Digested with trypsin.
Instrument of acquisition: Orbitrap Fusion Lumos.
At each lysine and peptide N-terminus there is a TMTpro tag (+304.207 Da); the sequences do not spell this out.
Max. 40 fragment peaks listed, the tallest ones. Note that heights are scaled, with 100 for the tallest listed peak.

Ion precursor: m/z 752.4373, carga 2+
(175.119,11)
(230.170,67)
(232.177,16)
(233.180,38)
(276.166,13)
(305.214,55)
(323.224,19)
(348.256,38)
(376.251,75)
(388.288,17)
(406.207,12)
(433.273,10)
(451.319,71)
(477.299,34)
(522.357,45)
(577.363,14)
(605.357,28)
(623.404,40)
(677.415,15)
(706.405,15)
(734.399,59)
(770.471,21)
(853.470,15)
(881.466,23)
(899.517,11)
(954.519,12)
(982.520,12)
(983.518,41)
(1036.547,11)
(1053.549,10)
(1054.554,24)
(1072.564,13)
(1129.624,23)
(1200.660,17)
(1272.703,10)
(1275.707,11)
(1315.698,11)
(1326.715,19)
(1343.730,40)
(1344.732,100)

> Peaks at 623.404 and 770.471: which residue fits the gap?
gap=147.067; residue=phenylalanine (F); residue mass=147.068

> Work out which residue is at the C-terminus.
The residue is lysine (K).

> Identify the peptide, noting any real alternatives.
ATQEFTAK [0.99]

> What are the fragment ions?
{"305.214": "whole tag", "348.256": "a1", "376.251": "b1", "451.319": "y1", "477.299": "b2", "522.357": "y2", "577.363": "a3", "605.357": "b3", "623.404": "y3", "706.405": "a4", "734.399": "b4", "770.471": "y4", "853.470": "a5", "881.466": "b5", "899.517": "y5", "954.519": "a6", "982.520": "b6", "1053.549": "b7"}

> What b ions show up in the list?
b1, b2, b3, b4, b5, b6 and b7.

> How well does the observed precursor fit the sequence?
We calculate m/z 752.4368, so the error is +0.7 ppm.